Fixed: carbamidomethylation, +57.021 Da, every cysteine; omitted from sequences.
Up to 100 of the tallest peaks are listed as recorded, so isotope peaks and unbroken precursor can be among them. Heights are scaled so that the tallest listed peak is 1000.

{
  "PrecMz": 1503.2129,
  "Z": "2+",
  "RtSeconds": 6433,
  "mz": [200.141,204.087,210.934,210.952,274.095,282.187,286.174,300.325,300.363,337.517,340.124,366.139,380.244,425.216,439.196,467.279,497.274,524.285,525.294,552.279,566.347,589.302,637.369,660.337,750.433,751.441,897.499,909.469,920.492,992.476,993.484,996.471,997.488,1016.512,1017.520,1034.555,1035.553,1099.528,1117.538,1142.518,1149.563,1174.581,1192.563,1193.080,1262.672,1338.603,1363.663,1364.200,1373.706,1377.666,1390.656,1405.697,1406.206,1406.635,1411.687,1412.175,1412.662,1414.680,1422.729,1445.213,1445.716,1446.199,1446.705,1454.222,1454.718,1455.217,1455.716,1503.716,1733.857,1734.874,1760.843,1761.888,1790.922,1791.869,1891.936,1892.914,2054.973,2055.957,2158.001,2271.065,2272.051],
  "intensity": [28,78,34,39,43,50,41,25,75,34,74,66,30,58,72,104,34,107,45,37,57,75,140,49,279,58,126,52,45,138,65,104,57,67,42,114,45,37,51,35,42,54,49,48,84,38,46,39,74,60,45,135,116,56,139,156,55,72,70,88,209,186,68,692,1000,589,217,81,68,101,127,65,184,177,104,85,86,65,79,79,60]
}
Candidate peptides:
1. LS[+79.9663]GGQVLSEYTGPTSADLDHFPSVSQTK[+4.0251] | 0.98
Precursor mass error: +3.6 ppm
Intensity explained: 56%
Bond coverage: 14 of 27
Species: Homo sapiens
Observed mass: 3004.411 Da
Order taken from the database: L1-V6, S8-E9, P13-D17, P22-S23, Q26-K28
Peak identities: y3+ 380.244 | y4+ 467.279 | y5+ 566.347 | y7+ 750.433 | y8+ 897.499 | y9+ 1034.555 | y10+ 1149.563 | y11+ 1262.672 | y16+ 1733.857 | y17+ 1790.922 | y18+ 1891.936 | y19+ 2054.973 | y21+ 2271.065 | y22++ 1192.563 | b5-H3PO4+ 425.216 | b6-H3PO4+ 524.285 | b7-H3PO4+ 637.369 | b10-H3PO4+ 1016.512 | b11-H3PO4+ 1117.538 | b12-H3PO4+ 1174.581 | b21-H3PO4+ 2158.001 | prec-H3PO4++ 1454.222 | y7+ iso1 751.441 | b10-H3PO4+ iso1 1017.520 | y9+ iso1 1035.553 | prec-H3PO4++ iso1 1454.718 | prec-H3PO4++ iso2 1455.217 | prec-H3PO4++ iso3 1455.716 | y16+ iso1 1734.874 | y21+ iso1 2272.051

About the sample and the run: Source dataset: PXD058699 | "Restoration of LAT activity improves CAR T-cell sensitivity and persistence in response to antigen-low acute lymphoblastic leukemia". Sampled organism(s): Homo sapiens. Sample conditions: strain: Jurkat (CD22BBz CAR clone) co-incubated with NALM6; material: cells; time: 15 min co-incubation; extract: phosphopeptides (TiO2 and Fe-NTA enrichment); fraction: high pH fraction 11. The digesting enzyme was trypsin. Instrument and fragmentation method: Q Exactive HF-X, HCD.